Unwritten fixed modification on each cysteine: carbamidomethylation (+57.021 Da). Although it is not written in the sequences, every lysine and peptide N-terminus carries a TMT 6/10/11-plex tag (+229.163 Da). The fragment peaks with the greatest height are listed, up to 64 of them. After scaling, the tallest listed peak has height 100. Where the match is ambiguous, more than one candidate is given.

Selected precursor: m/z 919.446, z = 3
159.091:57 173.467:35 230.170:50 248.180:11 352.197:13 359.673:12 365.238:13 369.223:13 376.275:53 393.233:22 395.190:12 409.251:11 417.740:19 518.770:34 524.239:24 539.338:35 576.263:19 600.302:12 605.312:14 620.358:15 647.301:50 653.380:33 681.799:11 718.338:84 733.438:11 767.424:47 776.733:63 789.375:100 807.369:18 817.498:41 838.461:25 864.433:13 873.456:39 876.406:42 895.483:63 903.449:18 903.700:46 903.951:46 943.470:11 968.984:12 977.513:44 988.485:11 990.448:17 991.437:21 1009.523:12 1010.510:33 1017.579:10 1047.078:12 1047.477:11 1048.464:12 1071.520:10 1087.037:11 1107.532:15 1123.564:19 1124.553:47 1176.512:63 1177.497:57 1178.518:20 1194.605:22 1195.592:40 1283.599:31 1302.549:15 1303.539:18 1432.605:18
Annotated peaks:
376.275	y1 +K
539.338	y2 +Y
653.380	y3 +N
767.424	y4 +N
838.461	y5 +A
895.483	y6 +G
1009.523	y7 +N
1123.564	y8 +N
1194.605	y9 +A
576.263	b3 +DCA
647.301	b4 +A
718.338	b5 +A
789.375	b6 +A
876.406	b7 +S
990.448	b8 +N
1047.477	b9 +G
1176.512	b10 +E
1432.605	b12-NH3
159.091	W immonium
230.170	whole tag
Shortlist:
* DCAAAASNGEWSIANNGANNYK	90%
PTMs: only the fixed ones; Formula: C110[13C]8H180N32[15N]2O40S; Calculated mass: 2755.3026 Da; Cleavages seen: 17 of 21; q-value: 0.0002; Protein: Glucanase (CTHT_0050750, G0SD43); Position in protein: 206-227; Organism: Chaetomium thermophilum

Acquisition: The sample was obtained from Thermochaetoides thermophila. The sample: strain: CGMCC 3.17990; material: mycelium; medium: CCM medium; time: 3 days growth; temperature: 30, 50 and 55 °C mixed in one TMT set; fraction: 10. The peptides come from proteins digested with trypsin. Fragmentation: HCD; instrument: Q Exactive Plus.